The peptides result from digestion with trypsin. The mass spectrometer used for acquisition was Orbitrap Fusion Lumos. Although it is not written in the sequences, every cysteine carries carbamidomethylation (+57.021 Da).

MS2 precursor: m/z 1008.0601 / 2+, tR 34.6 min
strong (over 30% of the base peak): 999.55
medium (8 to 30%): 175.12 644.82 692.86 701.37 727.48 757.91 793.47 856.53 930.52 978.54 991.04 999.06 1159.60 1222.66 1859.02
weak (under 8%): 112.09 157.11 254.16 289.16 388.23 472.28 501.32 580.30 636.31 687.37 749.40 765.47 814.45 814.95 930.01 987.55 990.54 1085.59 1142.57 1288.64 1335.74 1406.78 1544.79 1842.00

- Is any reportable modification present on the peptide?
  No, there is none to report.

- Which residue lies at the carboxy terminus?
  Arginine, R.

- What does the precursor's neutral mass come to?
  2014.106 Da, the result of (m/z minus 1.00728) times 2.

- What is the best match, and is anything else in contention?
  RPAGNIAIHNDELILVGGR (0.99)

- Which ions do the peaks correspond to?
  Imm-R-NH3 (112.09); y1-H2O (157.11); y1 (175.12); b2 (254.16); y3 (289.16); y4 (388.23); y5 (501.32); b11(2+) (580.30); b12-NH3(2+) (636.31); b12(2+) (644.82); b13-NH3(2+) (692.86); b13(2+) (701.37); y7 (727.48); b14-NH3(2+) (749.40); b14(2+) (757.91); a8 (765.47); b8 (793.47); b15(2+) (814.45); b15(2+) 13C (814.95); y8 (856.53); y18(2+) (930.01); b9 (930.52); precursor-H2O(2+) (999.06); precursor-NH3(2+) (999.55); y10 (1085.59); b11-NH3 (1142.57); b11 (1159.60); y11 (1222.66); b12 (1288.64); y12 (1335.74); y13 (1406.78); y18-NH3 (1842.00); y18 (1859.02)

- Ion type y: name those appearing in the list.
  y1, y3, y4, y5, y7, y8, y10, y11, y12, y13 and y18.

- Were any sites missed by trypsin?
  Missed sites: 0.

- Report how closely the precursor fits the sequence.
  Expected m/z 1008.0609; deviation -0.8 ppm.

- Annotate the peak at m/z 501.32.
  The signal at m/z 501.32 is annotated y5: the last 5 residues (LVGGR), charge 1+.